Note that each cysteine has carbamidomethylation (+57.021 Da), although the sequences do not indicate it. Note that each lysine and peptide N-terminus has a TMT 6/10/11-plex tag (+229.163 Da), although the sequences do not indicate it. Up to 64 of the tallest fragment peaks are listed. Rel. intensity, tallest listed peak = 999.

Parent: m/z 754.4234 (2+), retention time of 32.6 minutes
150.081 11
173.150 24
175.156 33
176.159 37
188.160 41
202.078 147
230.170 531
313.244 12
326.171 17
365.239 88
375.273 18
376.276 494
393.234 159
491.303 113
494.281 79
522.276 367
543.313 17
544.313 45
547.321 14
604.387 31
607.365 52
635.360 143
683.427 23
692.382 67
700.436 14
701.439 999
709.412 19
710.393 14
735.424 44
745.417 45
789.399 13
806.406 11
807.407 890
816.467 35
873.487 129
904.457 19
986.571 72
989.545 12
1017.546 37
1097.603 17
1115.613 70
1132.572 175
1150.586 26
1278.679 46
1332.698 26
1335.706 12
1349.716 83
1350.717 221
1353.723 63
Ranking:
#1 YEIGDPLN[Deamidated]K 0.99
PTMs: deamidation on N8
Explained intensity: 83%
Bonds covered: 8 of 8
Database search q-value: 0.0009
Precursor neutral mass: 1506.832 Da
Residues the ladder does not order: none
Assigned peaks: 701.44 y4, 807.41 b5, 230.17 whole tag, 376.28 y1, 522.28 b2, 1132.57 b8, 393.23 b1, 635.36 b3, 873.49 y6, 491.30 y2, 365.24 a1, 494.28 a2, 986.57 y7, 1115.61 y8, 692.38 b4, 607.37 a3, 745.42 precursor-H2O++, 1017.55 b7, 816.47 y5, 604.39 y3, 683.43 y4-H2O, 904.46 b6, 326.17 int(DPL), 1097.60 y8-H2O, 789.40 b5-H2O, 989.55 a7

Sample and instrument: The sample was sourced from Chryseobacterium sp. P567. Recorded for this sample: strain: WX1; material: cells; time: 24 h; medium: doxycycline degradation medium. The proteins were cleaved with trypsin. Instrument = Orbitrap Exploris 480; fragmentation = HCD.